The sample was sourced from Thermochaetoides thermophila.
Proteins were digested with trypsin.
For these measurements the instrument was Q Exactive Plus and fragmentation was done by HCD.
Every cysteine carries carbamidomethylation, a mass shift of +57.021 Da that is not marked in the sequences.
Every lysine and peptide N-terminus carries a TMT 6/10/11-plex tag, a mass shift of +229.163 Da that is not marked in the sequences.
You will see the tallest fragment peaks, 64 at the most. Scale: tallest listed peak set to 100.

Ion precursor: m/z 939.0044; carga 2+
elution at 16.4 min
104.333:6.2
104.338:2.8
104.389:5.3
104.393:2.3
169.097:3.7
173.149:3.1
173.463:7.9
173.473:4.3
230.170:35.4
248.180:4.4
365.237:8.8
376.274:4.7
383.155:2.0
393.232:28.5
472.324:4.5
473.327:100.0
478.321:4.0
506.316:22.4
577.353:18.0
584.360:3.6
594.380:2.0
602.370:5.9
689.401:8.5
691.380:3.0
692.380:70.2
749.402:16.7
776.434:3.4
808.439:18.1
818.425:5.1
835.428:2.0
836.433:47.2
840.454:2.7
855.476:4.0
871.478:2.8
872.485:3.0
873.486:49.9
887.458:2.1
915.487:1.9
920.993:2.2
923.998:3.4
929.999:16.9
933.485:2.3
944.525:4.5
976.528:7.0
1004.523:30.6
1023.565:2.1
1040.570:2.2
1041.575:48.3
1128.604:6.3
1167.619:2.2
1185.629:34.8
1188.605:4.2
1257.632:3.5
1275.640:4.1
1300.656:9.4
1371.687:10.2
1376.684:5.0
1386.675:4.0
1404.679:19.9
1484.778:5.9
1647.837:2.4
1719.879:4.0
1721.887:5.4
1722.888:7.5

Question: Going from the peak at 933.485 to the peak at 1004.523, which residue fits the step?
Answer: The interval measures 71.038 and matches alanine (A), residue mass 71.037.

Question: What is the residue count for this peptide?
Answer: Residues: 14.

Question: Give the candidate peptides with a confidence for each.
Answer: YLADGSPAPSSEPK 99%

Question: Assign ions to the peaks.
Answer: {"y2": 473.327, "b4": 692.380, "y6": 873.486, "y8": 1041.575, "b6": 836.433, "tag ion": 230.170, "y10": 1185.629, "b8": 1004.523, "b1": 393.232, "b2": 506.316, "b12": 1404.679, "a6": 808.439, "b3": 577.353, "precursor-H2O++": 929.999, "b5": 749.402, "y12": 1371.687, "y11": 1300.656, "a1": 365.237, "y4": 689.401, "a8": 976.528, "y9": 1128.604, "y13": 1484.778, "y3": 602.370, "b6-H2O": 818.425, "a12": 1376.684, "y1": 376.274, "y7": 944.525, "b10": 1188.605, "b11": 1275.640, "a2": 478.321, "y6-H2O": 855.476, "b12-H2O": 1386.675, "int PA": 169.097, "y3-H2O": 584.360, "b11-H2O": 1257.632, "y5": 776.434, "b7": 933.485, "y10-H2O": 1167.619, "y8-H2O": 1023.565}

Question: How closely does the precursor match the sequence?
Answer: The error is -2.2 ppm, given a calculated m/z of 939.0065.

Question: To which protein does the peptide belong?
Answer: UDP-galactopyranose mutase-like protein (CTHT_0002740, G0RZF1, Chaetomium thermophilum), residues 348 to 361.

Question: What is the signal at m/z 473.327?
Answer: m/z 473.327, ion y2, the last 2 residues (PK), charge 1+.